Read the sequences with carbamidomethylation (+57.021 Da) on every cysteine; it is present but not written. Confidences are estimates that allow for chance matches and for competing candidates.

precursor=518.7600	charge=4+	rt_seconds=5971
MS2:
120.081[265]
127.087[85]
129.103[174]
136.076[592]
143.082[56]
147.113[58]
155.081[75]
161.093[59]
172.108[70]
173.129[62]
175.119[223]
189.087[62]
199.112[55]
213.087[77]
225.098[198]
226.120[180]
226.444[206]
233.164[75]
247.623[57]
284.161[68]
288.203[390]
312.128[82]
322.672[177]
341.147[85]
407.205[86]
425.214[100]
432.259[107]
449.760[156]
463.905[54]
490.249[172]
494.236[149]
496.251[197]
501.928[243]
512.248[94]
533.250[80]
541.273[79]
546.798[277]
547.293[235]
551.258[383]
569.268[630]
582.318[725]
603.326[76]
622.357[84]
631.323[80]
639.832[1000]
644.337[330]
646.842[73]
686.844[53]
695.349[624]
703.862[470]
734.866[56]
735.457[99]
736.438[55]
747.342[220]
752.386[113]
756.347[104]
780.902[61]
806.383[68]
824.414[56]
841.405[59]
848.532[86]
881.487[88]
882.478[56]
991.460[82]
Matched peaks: y1 +R (175.119) | y2 +L (288.203) | y7 2+ (449.760) | y9 2+ +GH (546.798) | y10 2+ +A (582.318) | y11 2+ +D (639.832) | y12 2+ +Q (703.862) | y13 2+ +P (752.386) | y13 3+ (501.928) | y14 2+ +G (780.902) | y15 2+ +S (824.414) | b2 +HS (225.098) | b3 +S (312.128) | b4 +L (425.214) | b5 +S (512.248) | b6 +G (569.268) | y7-NH3 (881.487) | y11-NH3 2+ (631.323) | y12-NH3 2+ (695.349) | b4-H2O (407.205) | b5-H2O (494.236) | b5-H2O 2+ (247.623) | b6-H2O (551.258) | a6 (541.273) | internal GP-CO (127.087) | internal GP (155.081) | internal PQ (226.120) | internal PQD (341.147)
Peptide call: HSSLSGPQDAGHPREVELR
Match probability: 0.99
Next best: none close
Elemental formula: C86H138N30O30
Theoretical neutral mass: 2071.0195 Da
Error: -4.2 ppm
Backbone bonds with an ion: 12 of 18
From protein: Laminin subunit gamma-3 (LAMC3, Q9Y6N6)
Position in protein: 588-606
Species: Homo sapiens
Neutral mass: 2071.011 Da
Order not fixed by the main ion series: H1-S2, G11-H12, P13-E17

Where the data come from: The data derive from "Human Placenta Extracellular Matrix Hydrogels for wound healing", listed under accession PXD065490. Sample origin: Homo sapiens. Sample details: material: decellularized placental extracellular matrix. Proteins were subjected to digestion with trypsin. Mass spectrometer: Orbitrap Exploris 480.